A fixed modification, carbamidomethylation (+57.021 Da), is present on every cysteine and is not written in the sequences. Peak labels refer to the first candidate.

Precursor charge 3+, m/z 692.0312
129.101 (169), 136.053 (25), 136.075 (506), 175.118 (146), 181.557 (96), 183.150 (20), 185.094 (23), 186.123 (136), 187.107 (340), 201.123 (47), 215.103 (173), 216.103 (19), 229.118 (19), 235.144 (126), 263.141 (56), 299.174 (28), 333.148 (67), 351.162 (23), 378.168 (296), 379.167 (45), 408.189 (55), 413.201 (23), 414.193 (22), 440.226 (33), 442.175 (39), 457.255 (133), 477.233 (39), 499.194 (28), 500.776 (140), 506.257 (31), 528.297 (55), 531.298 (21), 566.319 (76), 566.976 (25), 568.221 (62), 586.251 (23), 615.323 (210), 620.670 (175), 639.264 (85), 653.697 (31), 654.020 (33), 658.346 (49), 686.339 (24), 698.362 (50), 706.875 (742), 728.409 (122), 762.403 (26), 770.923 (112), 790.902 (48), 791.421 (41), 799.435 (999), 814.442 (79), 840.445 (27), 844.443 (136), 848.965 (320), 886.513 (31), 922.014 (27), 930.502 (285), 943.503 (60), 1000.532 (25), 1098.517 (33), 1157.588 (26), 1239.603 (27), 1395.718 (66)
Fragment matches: 175.118 is y(1), 844.443 is y(7), 1000.532 is y(8), 500.776 is y(8)^2+, 658.346 is y(11)^2+, 706.875 is y(12)^2+, 770.923 is y(13)^2+, 799.435 is y(14)^2+, 848.965 is y(15)^2+, 930.502 is y(16)^2+, 620.670 is y(16)^3+, 215.103 is b(2), 378.168 is b(3), 477.233 is b(4), 1395.718 is y(12)-NH3, 698.362 is y(12)-NH3^2+, 762.403 is y(13)-NH3^2+, 840.445 is y(15)-NH3^2+, 187.107 is a(2), 185.094 is internal PS, 186.123 is internal GK, 201.123 is internal SL, 229.118 is internal LD, 235.144 is internal VY-CO, 263.141 is internal VY, 136.075 is immonium Y, 216.103 is b(2) M+1
Best match: DVYVGKPSLDRPIQAMER - 0.99
Mods: none
Formula: C90H148N26O28S
Monoisotopic mass: 2073.0677 Da
Precursor error: +2.0 ppm
Bond coverage: 9 of 17
Taxon: Homo sapiens

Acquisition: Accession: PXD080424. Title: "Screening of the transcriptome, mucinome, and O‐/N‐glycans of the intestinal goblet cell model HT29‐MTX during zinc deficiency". Species of origin: Homo sapiens. The digesting enzyme was trypsin. Spectra were recorded on Orbitrap Eclipse using HCD fragmentation.